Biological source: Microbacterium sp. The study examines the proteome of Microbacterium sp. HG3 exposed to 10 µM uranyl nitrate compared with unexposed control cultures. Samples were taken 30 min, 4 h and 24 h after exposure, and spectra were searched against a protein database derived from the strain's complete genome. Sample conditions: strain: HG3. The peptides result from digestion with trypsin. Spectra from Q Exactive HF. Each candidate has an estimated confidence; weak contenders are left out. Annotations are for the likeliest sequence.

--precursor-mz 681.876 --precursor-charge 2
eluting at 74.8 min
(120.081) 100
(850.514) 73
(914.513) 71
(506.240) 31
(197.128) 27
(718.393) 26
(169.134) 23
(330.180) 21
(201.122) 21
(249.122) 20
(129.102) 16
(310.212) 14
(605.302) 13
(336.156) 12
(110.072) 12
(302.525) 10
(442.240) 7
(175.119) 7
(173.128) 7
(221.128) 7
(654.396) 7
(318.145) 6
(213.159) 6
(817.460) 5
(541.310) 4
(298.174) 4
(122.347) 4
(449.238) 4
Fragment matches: 175.119 [y(1)+] | 506.240 [y(4)+] | 605.302 [y(5)+] | 718.393 [y(6)+] | 817.460 [y(7)+] | 914.513 [y(8)+] | 201.122 [b(2)+] | 449.238 [b(4)+] | 442.240 [y(4)-CH4SO+] | 541.310 [y(5)-CH4SO+] | 654.396 [y(6)-CH4SO+] | 850.514 [y(8)-CH4SO+] | 330.180 [b(3)-H2O+] | 173.128 [a(2)+] | 169.134 [internal PV-CO] | 197.128 [internal PV] | 213.159 [internal VL] | 221.128 [internal FT-CO] | 249.122 [internal FT] | 298.174 [internal TPV] | 310.212 [internal PVL] | 318.145 [internal SFT-H2O] | 336.156 [internal SFT] | 120.081 [imm(F)]
Assignment: ISFTPVLVPM[Oxidation]SR
Assignment confidence: secure
Mods: oxidation on M10; Chemical formula: C62H103N15O17S; Calculated monoisotopic mass: 1361.7377 Da; Intensity explained: 93%; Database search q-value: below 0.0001; Observed mass: 1361.737 Da; Residues the ladder does not order: I1-S2, F3-T4, P9-S11